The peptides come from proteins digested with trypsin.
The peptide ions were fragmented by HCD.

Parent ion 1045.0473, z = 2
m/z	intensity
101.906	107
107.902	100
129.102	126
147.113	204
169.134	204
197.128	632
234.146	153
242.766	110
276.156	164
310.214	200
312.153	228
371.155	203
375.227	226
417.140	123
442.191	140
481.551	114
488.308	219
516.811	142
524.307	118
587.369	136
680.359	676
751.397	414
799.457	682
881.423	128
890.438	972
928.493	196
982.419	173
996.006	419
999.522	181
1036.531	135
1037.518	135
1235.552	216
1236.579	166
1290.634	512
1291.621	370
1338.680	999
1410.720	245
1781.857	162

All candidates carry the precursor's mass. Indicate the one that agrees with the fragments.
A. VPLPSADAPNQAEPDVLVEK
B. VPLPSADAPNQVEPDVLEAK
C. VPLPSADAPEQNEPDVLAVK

Pick A, VPLPSADAPNQAEPDVLVEK.

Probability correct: 98%
Marked peaks: 1338.680 -> y12+, 890.438 -> y17++, 799.457 -> y7+, 680.359 -> b7+, 197.128 -> b2+, 1290.634 -> b13+, 751.397 -> b8+, 312.153 -> PDV internal, 375.227 -> y3+, 488.308 -> y4+, 147.113 -> y1+, 169.134 -> a2+, 371.155 -> PSAD internal, 310.214 -> b3+, 928.493 -> y8+, 999.522 -> y9+, 276.156 -> y2+, 442.191 -> PSADA internal, 587.369 -> y5+, 1036.531 -> precursor-NH3++, 881.423 -> y17-H2O++, 129.102 -> y1-H2O+, 524.307 -> PDVLV internal